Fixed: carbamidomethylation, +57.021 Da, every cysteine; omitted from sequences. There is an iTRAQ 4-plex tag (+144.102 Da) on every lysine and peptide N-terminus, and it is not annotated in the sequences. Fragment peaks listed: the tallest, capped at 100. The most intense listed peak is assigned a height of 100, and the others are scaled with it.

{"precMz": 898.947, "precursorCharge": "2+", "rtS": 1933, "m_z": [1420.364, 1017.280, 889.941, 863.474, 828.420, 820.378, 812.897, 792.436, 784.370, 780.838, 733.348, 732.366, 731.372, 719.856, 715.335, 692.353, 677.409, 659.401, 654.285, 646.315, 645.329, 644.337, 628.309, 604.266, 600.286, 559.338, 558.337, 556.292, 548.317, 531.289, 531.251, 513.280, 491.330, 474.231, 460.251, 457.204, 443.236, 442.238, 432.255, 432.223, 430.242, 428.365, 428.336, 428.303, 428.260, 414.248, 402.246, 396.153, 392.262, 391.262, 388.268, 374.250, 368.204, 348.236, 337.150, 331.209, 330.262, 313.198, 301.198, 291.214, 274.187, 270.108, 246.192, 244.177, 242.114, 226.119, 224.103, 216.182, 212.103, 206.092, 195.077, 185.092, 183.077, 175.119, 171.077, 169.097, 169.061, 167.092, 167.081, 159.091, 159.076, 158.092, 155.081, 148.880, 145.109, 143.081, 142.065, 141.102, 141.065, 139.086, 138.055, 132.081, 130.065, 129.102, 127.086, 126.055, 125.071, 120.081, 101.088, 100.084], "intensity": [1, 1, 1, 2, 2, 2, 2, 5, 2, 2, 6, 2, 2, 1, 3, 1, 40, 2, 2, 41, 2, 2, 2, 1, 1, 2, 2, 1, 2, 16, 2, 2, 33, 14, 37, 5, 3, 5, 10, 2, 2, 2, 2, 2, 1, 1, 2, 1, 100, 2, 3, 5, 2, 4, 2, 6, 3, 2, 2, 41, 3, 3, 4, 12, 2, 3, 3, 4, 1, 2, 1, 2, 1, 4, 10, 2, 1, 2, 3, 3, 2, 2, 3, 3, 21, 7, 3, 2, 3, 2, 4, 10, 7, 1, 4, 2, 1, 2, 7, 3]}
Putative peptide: VSEADSSNADWVTK
Reliability: 99%
Next best: none in contention
Calculated monoisotopic mass: 1795.8832 Da | Matched intensity: 67% | Bonds covered: 13 of 13 | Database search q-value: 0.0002 | Protein's organism: Homo sapiens | Residues the ladder does not order: none
Fragment annotation: 145.109 = cleaved tag | 159.091 = immonium W | 216.182 = a1 | 244.177 = b1 | 274.187 = y1-NH3 | 291.214 = y1 | 313.198 = b2-H2O | 331.209 = b2 | 374.250 = y2-H2O | 392.262 = y2 | 432.255 = a3 | 442.238 = b3-H2O | 460.251 = b3 | 491.330 = y3 | 513.280 = b4-H2O | 531.289 = b4 | 628.309 = b5-H2O | 646.315 = b5 | 659.401 = y4-H2O | 677.409 = y4 | 715.335 = b6-H2O | 733.348 = b6 | 792.436 = y5 | 820.378 = b7 | 863.474 = y6 | 889.941 = precursor-H2O 2+

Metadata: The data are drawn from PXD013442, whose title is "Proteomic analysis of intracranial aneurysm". Source species: Homo sapiens. Sample details: material: brain vessel tissue; groups in itraq mix: control and three intracranial aneurysm subgroups (pooled). Digestion of the proteins employed trypsin. Mass spectrometer: LTQ Orbitrap. Fragmentation method: HCD.